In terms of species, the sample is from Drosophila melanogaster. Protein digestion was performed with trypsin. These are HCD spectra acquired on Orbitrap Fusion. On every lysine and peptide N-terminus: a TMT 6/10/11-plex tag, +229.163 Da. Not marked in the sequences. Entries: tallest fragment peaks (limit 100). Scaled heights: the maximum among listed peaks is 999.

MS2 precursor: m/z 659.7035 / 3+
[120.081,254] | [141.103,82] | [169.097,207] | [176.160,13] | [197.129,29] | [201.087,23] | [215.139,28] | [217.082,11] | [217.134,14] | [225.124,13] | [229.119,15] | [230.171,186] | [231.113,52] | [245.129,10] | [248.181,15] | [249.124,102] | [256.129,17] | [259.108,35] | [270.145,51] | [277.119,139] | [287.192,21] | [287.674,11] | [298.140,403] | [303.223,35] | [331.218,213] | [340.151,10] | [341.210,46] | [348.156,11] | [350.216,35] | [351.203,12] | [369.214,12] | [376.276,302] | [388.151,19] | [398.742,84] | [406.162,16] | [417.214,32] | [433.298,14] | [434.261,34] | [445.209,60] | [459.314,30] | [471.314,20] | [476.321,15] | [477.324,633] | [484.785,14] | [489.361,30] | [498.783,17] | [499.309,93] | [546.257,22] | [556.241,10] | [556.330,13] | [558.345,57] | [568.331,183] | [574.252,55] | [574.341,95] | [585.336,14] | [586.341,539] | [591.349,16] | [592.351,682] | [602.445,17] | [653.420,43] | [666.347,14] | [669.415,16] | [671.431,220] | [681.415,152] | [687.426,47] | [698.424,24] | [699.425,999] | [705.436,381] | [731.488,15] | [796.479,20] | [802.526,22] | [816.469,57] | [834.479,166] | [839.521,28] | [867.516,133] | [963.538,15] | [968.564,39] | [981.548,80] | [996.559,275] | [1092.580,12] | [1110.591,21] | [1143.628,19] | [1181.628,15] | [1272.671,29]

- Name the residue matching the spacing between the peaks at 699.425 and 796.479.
  For a gap of 97.054, the match is proline (P), with residue mass 97.053.

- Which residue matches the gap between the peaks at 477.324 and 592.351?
  Measured gap 115.027 versus residue mass 115.027: a match to aspartate (D).

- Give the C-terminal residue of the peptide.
  Lysine (K)

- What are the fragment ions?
  y1 at 376.276 | y2 at 477.324 | y3 at 592.351 | y4 at 705.436 | y5 at 834.479 | y6 at 981.548 | y7 at 1110.591 | y8 at 1181.628 | b1 at 331.218 | b3 at 499.309 | b4 at 586.341 | b5 at 699.425 | b6 at 796.479 | b7 at 867.516 | b8 at 996.559 | b9 at 1143.628 | b10 at 1272.671 | y2-H2O at 459.314 | y3-H2O at 574.341 | y3-H2O++ at 287.674 | y4-H2O at 687.426 | y5-H2O at 816.469 | y6-H2O at 963.538 | y7-H2O at 1092.580 | b4-H2O at 568.331 | b5-H2O at 681.415 | a1 at 303.223 | a3 at 471.314 | a4 at 558.345 | a5 at 671.431 | a7 at 839.521 | a8 at 968.564 | internal PA-CO at 141.103 | internal PA at 169.097 | internal AE at 201.087 | internal DT at 217.082 | internal ID at 229.119 | internal EF-CO at 249.124 | internal PAS at 256.129 | internal EF-H2O at 259.108 | internal EF at 277.119 | internal PAE at 298.140 | internal AEF at 348.156 | internal PASL at 369.214 | internal EFE-H2O at 388.151 | internal EFE at 406.162 | internal PAEF at 445.209 | internal PAEFE at 574.252 | Imm-F at 120.081 | intact tag at 230.171

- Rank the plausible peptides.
  TPASLPAEFEIDTK
Match probability: 0.99

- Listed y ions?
  y1, y2, y3, y4, y5, y6, y7 and y8.

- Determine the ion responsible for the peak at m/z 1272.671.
  At m/z 1272.671: b10, corresponding to the first 10 residues (TPASLPAEFE), charge 1+.